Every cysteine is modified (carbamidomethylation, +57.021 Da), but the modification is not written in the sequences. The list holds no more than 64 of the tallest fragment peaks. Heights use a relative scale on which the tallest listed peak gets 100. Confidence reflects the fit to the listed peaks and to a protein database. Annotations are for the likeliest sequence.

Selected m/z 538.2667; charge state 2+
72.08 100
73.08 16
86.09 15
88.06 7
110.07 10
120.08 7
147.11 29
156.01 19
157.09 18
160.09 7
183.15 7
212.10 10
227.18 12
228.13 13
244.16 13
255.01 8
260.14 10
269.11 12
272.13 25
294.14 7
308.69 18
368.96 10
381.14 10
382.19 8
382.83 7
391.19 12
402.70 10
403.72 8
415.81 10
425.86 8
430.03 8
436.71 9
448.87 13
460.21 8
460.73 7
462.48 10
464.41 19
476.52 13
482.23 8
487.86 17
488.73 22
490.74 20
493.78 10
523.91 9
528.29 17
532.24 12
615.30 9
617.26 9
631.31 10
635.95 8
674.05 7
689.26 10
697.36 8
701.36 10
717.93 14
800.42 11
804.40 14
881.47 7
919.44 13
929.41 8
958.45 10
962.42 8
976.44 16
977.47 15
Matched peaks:
* 147.11 = y1 +K
* 528.29 = y4 +MHL
* 804.40 = y6 +FE
* 402.70 = y6++
* 919.44 = y7 +D
* 460.21 = y7++
* 976.44 = y8 +G
* 488.73 = y8++
* 157.09 = b2 +VG
* 929.41 = b8
* 958.45 = y8-H2O
* 382.19 = internal MHL
* 72.08 = immonium V
* 86.09 = immonium L/I
* 110.07 = immonium H
* 120.08 = immonium F
Assignment: VGDFEMHLK (confidence 99%)
Calculated monoisotopic mass: 1074.5168 Da; Precursor mass error: +1.9 ppm; From protein: Lipoyl-binding domain-containing protein (L484_012276, W9QJ96); Measured neutral mass: 1074.519 Da

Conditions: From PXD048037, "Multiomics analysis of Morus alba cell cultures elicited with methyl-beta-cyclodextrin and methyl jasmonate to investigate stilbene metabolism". Biological source: Morus alba. Digested with trypsin. Note that the data were acquired on 6550 iFunnel Q-TOF LC/MS with CID fragmentation.